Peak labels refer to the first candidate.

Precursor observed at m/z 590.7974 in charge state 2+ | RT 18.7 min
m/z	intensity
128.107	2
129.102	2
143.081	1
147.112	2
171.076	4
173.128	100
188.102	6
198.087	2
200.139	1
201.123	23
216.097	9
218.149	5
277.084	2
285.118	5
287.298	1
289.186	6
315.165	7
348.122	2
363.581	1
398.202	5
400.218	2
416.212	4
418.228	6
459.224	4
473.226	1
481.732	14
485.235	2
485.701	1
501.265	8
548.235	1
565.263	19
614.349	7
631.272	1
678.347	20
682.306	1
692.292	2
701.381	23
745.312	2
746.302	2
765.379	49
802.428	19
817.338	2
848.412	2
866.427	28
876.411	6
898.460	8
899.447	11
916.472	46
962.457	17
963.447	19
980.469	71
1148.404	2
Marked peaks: 147.11 y1+ +K, 218.15 y2+ +A, 289.19 y3+ +A, 418.23 y4+ +E, 565.26 y5+ +M(ox), 678.35 y6+ +I, 765.38 y7+ +S, 866.43 y8+ +T, 980.47 y9+ +N, 201.12 b2+ +SI, 315.17 b3+ +N, 416.21 b4+ +T, 963.45 b9+, 129.10 y1-H2O+, 200.14 y2-H2O+, 400.22 y4-H2O+, 501.27 y5-CH4SO+, 548.24 y5-NH3+, 614.35 y6-CH4SO+, 701.38 y7-CH4SO+, 802.43 y8-CH4SO+, 848.41 y8-H2O+, 916.47 y9-CH4SO+, 962.46 y9-H2O+, 481.73 y9-H2O++, 398.20 b4-H2O+, 485.24 b5-H2O+, 899.45 b9-CH4SO+, 173.13 a2+, 143.08 int(AA), 188.10 int(NT-CO), 198.09 int(NT-H2O), 216.10 int(NT), 277.08 int(M(ox)E), 348.12 int(M(ox)EA)
Potential peptides: {"SINTSIM(ox)EAAK": 0.99}
Chemical formula: C48H85N13O19S | Calculated mass: 1179.5805 Da | Precursor error: -0.2 ppm | Cleavages seen: 9 of 10 | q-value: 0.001 | From protein: Ribosomal protein S3a (SS50377_11119, V6M581) | Position in protein: 191-201 | Protein's organism: Spironucleus salmonicida | Order not shown by the fragments: S1-I2

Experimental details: Species sampled: Spironucleus salmonicida. Conditions of this sample: extract: native anti-HA co-immunoprecipitation eluate. Proteins were subjected to digestion with trypsin. What were the spectra measured on? Orbitrap Fusion Lumos.